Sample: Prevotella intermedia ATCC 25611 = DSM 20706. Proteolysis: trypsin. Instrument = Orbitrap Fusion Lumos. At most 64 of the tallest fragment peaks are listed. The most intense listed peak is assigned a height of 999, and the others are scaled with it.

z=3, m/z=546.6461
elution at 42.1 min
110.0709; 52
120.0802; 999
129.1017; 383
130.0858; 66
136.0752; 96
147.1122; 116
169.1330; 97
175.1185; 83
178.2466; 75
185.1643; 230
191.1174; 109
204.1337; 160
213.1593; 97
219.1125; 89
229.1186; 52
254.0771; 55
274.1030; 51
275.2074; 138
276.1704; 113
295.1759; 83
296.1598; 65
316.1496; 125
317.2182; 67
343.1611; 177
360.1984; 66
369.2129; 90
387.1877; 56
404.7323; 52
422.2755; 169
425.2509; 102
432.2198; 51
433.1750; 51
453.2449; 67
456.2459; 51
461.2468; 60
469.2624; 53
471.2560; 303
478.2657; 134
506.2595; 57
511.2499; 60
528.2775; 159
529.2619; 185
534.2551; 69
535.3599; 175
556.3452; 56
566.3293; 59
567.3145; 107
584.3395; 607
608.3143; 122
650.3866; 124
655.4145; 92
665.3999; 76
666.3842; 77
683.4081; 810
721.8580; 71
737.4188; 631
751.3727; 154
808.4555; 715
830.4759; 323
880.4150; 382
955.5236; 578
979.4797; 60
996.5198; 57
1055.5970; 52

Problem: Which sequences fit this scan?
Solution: KLNDLVFASDLFKK
How sure: 99%

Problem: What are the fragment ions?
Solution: {"147.1122": "y1 +K", "275.2074": "y2 +K", "422.2755": "y3 +F", "535.3599": "y4 +L", "650.3866": "y5 +D", "737.4188": "y6 +S", "369.2129": "y6++", "808.4555": "y7 +A", "404.7323": "y7++", "955.5236": "y8 +F", "478.2657": "y8++", "471.2560": "b4", "584.3395": "b5 +L", "683.4081": "b6 +V", "830.4759": "b7 +F", "129.1017": "y1-H2O", "130.0858": "y1-NH3", "469.2624": "y8-H2O++", "453.2449": "b4-H2O", "566.3293": "b5-H2O", "567.3145": "b5-NH3", "665.3999": "b6-H2O", "666.3842": "b6-NH3", "556.3452": "a5", "655.4145": "a6", "185.1643": "int. LV-CO", "191.1174": "int. FA-CO", "213.1593": "int. LV", "219.1125": "int. FA", "229.1186": "int. DL", "274.1030": "int. ASD", "276.1704": "int. FK", "316.1496": "int. SDL", "343.1611": "int. LND", "387.1877": "int. ASDL", "456.2459": "int. LNDL", "120.0802": "imm F"}